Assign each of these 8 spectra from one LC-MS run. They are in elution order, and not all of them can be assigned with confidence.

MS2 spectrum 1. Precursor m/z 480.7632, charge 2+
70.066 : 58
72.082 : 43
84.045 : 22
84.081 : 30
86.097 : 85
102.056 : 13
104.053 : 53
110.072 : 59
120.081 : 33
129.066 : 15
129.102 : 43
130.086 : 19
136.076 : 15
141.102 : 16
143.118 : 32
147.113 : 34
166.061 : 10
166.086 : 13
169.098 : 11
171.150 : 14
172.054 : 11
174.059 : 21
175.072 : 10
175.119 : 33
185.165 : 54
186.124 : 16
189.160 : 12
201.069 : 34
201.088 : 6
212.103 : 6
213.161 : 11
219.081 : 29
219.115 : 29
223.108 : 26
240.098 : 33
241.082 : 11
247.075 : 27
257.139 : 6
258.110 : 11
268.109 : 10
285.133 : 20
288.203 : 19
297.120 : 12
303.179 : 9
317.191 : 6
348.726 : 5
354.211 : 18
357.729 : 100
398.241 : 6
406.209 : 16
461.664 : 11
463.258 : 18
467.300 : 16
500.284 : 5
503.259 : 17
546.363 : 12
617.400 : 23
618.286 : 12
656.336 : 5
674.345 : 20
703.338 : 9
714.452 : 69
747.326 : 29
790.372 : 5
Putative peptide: MDPAK[Carbamidomethyl]ITK (0.50)
Identified fragments: [(147.11, "y(1)"), (546.36, "y(4)"), (617.40, "y(5)"), (714.45, "y(6)"), (357.73, "y(6)^2"), (247.08, "b(2)"), (129.10, "y(1)-18"), (130.09, "y(1)-17"), (348.73, "y(6)-18^2"), (219.08, "a(2)"), (354.21, "int PAK[Carbamidomethyl]"), (467.30, "int PAK[Carbamidomethyl]I"), (70.07, "imm P"), (84.08, "imm K-17"), (86.10, "imm L/I"), (104.05, "imm M")]

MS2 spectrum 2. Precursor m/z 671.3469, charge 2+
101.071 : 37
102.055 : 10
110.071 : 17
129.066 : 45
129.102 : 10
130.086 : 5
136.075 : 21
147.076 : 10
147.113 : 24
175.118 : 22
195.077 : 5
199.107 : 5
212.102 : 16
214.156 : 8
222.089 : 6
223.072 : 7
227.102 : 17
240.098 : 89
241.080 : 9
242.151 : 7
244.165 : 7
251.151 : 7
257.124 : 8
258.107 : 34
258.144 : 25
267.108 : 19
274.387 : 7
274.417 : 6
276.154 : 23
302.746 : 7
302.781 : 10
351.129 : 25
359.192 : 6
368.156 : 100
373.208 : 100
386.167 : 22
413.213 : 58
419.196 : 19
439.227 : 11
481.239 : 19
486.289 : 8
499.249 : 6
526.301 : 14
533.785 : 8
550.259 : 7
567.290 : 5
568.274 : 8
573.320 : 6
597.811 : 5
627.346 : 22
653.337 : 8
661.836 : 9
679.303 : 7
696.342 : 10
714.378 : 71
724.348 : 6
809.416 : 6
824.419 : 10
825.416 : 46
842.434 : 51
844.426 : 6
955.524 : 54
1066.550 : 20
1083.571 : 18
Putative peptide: EQQLQSTLHEK selected as M+1 (0.99)
Chemical formula: C56H93N17O21
Monoisotopic mass: 1339.6732 Da
Intensity explained: 68%
Bonds covered: 9 of 10
Protein match: Muscle-specific protein 300 kDa (Msp300, M9MRD1)
Position in protein: 3989-3999
Identified fragments: [(147.11, "y(1)"), (276.15, "y(2)"), (413.21, "y(3)"), (526.30, "y(4)"), (627.35, "y(5)"), (714.38, "y(6)"), (842.43, "y(7)"), (955.52, "y(8)"), (1083.57, "y(9)"), (258.11, "b(2)"), (386.17, "b(3)"), (499.25, "b(4)"), (129.10, "y(1)-18"), (130.09, "y(1)-17"), (258.14, "y(2)-18"), (824.42, "y(7)-18"), (825.42, "y(7)-17"), (1066.55, "y(9)-17"), (533.79, "y(9)-17^2"), (597.81, "y(10)-17^2"), (240.10, "b(2)-18"), (241.08, "b(2)-17"), (368.16, "b(3)-18"), (481.24, "b(4)-18"), (102.06, "a(1)"), (661.84, "parent-18^2"), (214.16, "int QL-28"), (242.15, "int QL"), (251.15, "int LH"), (257.12, "int QQ"), (267.11, "int HE"), (439.23, "int STLH"), (101.07, "imm Q"), (110.07, "imm H")]

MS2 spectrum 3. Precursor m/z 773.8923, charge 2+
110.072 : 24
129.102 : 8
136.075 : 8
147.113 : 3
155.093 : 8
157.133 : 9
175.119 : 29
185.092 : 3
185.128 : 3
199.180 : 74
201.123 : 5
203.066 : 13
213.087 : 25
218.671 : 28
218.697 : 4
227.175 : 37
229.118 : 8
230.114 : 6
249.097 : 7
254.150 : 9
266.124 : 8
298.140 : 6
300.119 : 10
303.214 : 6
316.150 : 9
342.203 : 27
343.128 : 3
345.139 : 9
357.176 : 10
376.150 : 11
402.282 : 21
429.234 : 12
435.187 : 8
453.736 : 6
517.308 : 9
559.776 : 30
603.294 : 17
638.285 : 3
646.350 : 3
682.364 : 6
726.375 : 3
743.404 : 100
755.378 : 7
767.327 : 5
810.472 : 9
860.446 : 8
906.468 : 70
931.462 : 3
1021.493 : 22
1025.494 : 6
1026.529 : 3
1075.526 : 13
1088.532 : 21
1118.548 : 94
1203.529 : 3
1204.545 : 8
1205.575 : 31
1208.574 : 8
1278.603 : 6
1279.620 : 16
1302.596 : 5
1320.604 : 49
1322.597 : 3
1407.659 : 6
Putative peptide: LLDSPDYPEDVK[Formyl]K (0.85)
Chemical formula: C69H107N15O25
Monoisotopic mass: 1545.7563 Da
Mass error: +8.9 ppm
Intensity explained: 68%
Bonds covered: 10 of 12
Protein match: alanine transaminase (Alat, Q9VYD9)
Position in protein: 174-186
Identified fragments: [(147.11, "y(1)"), (402.28, "y(3)"), (517.31, "y(4)"), (646.35, "y(5)"), (743.40, "y(6)"), (906.47, "y(7)"), (453.74, "y(7)^2"), (1021.49, "y(8)"), (1118.55, "y(9)"), (559.78, "y(9)^2"), (1205.58, "y(10)"), (603.29, "y(10)^2"), (1320.60, "y(11)"), (227.18, "b(2)"), (342.20, "b(3)"), (429.23, "b(4)"), (129.10, "y(1)-18"), (726.38, "y(6)-17"), (1302.60, "y(11)-18"), (199.18, "a(2)"), (185.09, "int SP"), (201.12, "int LD-28"), (203.07, "int DS"), (213.09, "int PD"), (229.12, "int LD"), (298.14, "int LDS-18"), (316.15, "int LDS"), (136.08, "imm Y")]

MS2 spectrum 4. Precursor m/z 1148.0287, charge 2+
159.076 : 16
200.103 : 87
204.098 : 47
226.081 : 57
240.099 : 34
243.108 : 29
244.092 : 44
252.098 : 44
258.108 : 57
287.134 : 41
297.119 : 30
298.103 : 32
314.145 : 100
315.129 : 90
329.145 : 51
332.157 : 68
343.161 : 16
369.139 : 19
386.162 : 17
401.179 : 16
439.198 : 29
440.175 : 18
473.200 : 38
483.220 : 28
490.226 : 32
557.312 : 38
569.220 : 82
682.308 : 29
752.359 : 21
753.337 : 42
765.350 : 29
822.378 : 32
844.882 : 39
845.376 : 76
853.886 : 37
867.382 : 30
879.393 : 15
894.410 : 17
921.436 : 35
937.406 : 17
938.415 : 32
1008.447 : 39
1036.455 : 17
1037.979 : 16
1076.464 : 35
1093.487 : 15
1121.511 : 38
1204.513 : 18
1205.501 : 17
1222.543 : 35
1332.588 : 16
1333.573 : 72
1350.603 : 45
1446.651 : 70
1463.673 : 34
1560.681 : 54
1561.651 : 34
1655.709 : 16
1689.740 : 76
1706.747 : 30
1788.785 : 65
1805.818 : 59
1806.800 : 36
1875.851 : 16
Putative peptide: QAEQELADAHEQLNEVSAQNA (0.99)
Chemical formula: C93H147N29O39
Monoisotopic mass: 2294.0411 Da
Mass error: +0.8 ppm
Intensity explained: 80%
Bonds covered: 10 of 20
Identified fragments: [(204.10, "y(2)"), (332.16, "y(3)"), (490.23, "y(5)"), (200.10, "b(2)"), (329.15, "b(3)"), (1093.49, "b(10)"), (1222.54, "b(11)"), (1350.60, "b(12)"), (1463.67, "b(13)"), (1706.75, "b(15)"), (853.89, "b(15)^2"), (1805.82, "b(16)"), (314.15, "y(3)-18"), (315.13, "y(3)-17"), (386.16, "y(4)-17"), (473.20, "y(5)-17"), (439.20, "b(4)-18"), (440.18, "b(4)-17"), (569.22, "b(5)-17"), (682.31, "b(6)-17"), (752.36, "b(7)-18"), (753.34, "b(7)-17"), (867.38, "b(8)-18"), (938.42, "b(9)-18"), (1076.46, "b(10)-17"), (1204.51, "b(11)-18"), (1205.50, "b(11)-17"), (1332.59, "b(12)-18"), (1333.57, "b(12)-17"), (1446.65, "b(13)-17"), (1560.68, "b(14)-17"), (1689.74, "b(15)-17"), (844.88, "b(15)-18^2"), (845.38, "b(15)-17^2"), (1788.79, "b(16)-17"), (894.41, "b(16)-18^2"), (1875.85, "b(17)-17"), (1037.98, "b(19)-17^2"), (159.08, "int SA"), (226.08, "int NE-18"), (240.10, "int EQ-18"), (243.11, "int QN"), (244.09, "int NE"), (258.11, "int EQ"), (287.13, "int SAQ"), (343.16, "int NEV"), (401.18, "int SAQN")]

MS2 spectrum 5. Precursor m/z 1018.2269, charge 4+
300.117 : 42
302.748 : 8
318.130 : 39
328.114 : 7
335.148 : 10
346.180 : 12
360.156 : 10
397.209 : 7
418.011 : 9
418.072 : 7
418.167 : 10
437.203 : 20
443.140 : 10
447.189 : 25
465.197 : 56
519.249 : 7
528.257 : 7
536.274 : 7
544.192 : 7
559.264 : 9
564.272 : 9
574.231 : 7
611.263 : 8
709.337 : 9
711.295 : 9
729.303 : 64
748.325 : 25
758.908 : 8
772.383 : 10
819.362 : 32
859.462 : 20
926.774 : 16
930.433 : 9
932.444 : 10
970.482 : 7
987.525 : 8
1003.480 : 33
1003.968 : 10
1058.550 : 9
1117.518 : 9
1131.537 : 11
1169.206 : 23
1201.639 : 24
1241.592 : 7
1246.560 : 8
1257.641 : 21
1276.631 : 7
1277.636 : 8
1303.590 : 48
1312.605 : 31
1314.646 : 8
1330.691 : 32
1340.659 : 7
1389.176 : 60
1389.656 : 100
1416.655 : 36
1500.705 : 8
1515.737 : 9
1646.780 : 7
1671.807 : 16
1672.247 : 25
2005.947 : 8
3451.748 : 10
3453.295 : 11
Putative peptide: STEFVPDDDTGKPPEFITSPFDMVIGENALAHFEC[Carbamidomethyl]R selected as M+1 (0.90)
Chemical formula: C180H266N44O60S2
Monoisotopic mass: 4067.8557 Da
Intensity explained: 50%
Bonds covered: 17 of 35
Identified fragments: [(335.15, "y(2)"), (611.26, "y(4)"), (748.33, "y(5)"), (819.36, "y(6)"), (932.44, "y(7)"), (1003.48, "y(8)"), (1117.52, "y(9)"), (559.26, "y(9)^2"), (1246.56, "y(10)"), (1303.59, "y(11)"), (1416.66, "y(12)"), (1515.74, "y(13)"), (1646.78, "y(14)"), (2005.95, "y(17)"), (1389.18, "y(24)^2"), (1169.21, "y(31)^3"), (318.13, "b(3)"), (465.20, "b(4)"), (564.27, "b(5)"), (300.12, "b(3)-18"), (447.19, "b(4)-18"), (437.20, "a(4)"), (536.27, "a(5)"), (328.11, "int PDD"), (360.16, "int PFD"), (443.14, "int PDDD"), (544.19, "int PDDDT")]

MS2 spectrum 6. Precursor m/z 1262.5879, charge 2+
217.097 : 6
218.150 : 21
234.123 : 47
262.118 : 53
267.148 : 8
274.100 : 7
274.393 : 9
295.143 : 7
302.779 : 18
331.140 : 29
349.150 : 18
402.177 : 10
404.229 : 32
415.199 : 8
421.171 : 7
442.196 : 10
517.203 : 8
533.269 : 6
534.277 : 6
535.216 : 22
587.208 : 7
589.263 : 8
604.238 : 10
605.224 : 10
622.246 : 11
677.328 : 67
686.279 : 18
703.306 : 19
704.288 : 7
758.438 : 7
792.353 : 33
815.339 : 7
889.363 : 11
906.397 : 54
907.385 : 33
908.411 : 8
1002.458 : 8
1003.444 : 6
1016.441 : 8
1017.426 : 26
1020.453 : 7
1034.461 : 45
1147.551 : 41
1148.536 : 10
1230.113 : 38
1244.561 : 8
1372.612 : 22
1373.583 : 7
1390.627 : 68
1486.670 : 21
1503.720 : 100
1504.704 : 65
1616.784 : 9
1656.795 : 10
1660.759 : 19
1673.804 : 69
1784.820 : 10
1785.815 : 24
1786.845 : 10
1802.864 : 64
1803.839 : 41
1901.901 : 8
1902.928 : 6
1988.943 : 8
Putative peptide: NFSADSVEGILENLQNDGSEWAK selected as M+1 (0.99)
Chemical formula: C108H163N29O41
Monoisotopic mass: 2522.1561 Da
Intensity explained: 77%
Bonds covered: 17 of 22
Protein match: 3-hydroxyisobutyryl-CoA hydrolase, mitochondrial (Hibch, Q86BP1)
Position in protein: 270-292
Identified fragments: [(218.15, "y(2)"), (404.23, "y(3)"), (533.27, "y(4)"), (677.33, "y(6)"), (792.35, "y(7)"), (906.40, "y(8)"), (1034.46, "y(9)"), (1147.55, "y(10)"), (1390.63, "y(12)"), (1503.72, "y(13)"), (1616.78, "y(14)"), (1673.80, "y(15)"), (1802.86, "y(16)"), (1901.90, "y(17)"), (1988.94, "y(18)"), (262.12, "b(2)"), (349.15, "b(3)"), (535.22, "b(5)"), (622.25, "b(6)"), (907.39, "b(9)"), (1020.45, "b(10)"), (1016.44, "y(9)-18"), (1017.43, "y(9)-17"), (1372.61, "y(12)-18"), (1373.58, "y(12)-17"), (1486.67, "y(13)-17"), (1656.80, "y(15)-17"), (1784.82, "y(16)-18"), (1785.82, "y(16)-17"), (331.14, "b(3)-18"), (402.18, "b(4)-18"), (517.20, "b(5)-18"), (604.24, "b(6)-18"), (605.22, "b(6)-17"), (703.31, "b(7)-18"), (704.29, "b(7)-17"), (889.36, "b(9)-18"), (1002.46, "b(10)-18"), (1003.44, "b(10)-17"), (1244.56, "b(12)-18"), (234.12, "a(2)"), (421.17, "int FSAD"), (534.28, "y(4) 13C")]

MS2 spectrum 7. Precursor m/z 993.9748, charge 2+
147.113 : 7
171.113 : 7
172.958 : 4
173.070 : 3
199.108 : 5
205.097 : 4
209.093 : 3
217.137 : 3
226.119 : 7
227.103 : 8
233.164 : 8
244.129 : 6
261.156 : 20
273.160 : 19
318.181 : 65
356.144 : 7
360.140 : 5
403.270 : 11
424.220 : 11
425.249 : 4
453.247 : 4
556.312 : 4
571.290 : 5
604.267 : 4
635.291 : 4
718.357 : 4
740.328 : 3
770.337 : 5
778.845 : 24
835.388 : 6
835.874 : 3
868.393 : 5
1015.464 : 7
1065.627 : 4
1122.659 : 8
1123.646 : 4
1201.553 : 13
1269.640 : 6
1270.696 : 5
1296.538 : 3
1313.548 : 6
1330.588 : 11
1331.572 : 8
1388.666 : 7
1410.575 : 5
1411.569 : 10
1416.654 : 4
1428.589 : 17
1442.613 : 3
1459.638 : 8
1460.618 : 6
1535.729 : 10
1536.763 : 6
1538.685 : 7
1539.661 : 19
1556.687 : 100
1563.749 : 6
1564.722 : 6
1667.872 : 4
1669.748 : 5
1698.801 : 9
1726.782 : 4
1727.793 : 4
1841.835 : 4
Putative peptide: unassigned

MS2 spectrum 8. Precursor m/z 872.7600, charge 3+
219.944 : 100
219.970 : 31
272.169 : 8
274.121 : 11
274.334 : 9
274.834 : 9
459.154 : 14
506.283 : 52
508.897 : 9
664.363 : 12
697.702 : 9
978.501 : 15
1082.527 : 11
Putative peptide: QM[Oxidation]EAILDEVMSGVLNFLSDPHPR selected as M+2 (0.50)
Identified fragments: [(272.17, "y(2)"), (506.28, "y(4)"), (1082.53, "y(9)"), (459.15, "b(4)-17")]

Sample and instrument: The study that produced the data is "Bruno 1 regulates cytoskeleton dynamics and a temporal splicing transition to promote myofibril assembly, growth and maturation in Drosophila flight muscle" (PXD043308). The origin of the sample is Drosophila melanogaster. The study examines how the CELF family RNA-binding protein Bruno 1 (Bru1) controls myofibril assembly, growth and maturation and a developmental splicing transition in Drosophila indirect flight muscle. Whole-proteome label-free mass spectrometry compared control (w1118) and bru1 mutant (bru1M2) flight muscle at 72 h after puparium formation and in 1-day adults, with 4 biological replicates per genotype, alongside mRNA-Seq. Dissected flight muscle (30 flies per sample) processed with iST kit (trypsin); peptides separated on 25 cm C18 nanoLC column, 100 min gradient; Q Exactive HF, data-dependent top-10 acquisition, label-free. Experimental condition: material: flight muscle. Digestion was done with trypsin. Spectra from Q Exactive HF, fragmentation method HCD.